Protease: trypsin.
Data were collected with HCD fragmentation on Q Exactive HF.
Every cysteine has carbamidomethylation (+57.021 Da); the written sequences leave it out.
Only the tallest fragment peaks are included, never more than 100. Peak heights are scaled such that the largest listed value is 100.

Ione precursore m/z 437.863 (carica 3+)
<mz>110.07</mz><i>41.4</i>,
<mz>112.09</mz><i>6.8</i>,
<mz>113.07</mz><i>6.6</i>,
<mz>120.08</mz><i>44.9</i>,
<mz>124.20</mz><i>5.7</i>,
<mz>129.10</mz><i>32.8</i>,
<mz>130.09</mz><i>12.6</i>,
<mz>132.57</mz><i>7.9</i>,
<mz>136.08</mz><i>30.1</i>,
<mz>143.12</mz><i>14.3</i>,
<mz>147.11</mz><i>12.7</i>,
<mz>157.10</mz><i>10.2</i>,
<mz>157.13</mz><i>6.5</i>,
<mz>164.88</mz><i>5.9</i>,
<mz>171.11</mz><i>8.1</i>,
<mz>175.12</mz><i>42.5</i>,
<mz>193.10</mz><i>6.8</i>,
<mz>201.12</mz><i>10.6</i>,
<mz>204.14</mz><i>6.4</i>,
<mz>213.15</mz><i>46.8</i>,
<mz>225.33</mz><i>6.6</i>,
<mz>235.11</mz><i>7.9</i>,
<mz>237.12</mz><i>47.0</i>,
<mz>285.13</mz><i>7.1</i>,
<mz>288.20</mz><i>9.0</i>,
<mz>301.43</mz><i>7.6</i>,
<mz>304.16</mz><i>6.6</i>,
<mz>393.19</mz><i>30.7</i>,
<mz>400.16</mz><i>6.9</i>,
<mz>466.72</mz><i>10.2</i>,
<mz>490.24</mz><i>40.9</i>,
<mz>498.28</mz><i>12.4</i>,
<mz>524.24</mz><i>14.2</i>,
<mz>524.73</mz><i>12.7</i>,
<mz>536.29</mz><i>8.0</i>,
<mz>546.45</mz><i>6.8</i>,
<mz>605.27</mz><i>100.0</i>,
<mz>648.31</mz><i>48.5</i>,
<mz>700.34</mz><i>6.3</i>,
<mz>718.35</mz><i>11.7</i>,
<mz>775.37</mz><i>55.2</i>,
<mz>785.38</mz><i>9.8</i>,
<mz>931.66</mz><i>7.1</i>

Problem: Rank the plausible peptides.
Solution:
- TYDFHGTWER: 99%

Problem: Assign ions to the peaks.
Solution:
648.31: y5+
237.12: a2+
120.08: immonium F
175.12: y1+
110.07: immonium H
490.24: y3+
393.19: y6++
136.08: immonium Y
524.24: y8++
466.72: y7++
785.38: y6+
400.16: int(DFH)
112.09: immonium R-NH3
304.16: y2+

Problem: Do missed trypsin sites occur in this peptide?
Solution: No missed sites.

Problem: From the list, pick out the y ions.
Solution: y1, y2, y3, y5, y6, y7 and y8.

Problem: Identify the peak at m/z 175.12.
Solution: Assignment for m/z 175.12: y1+, i.e. the last residue (R), charge 1+.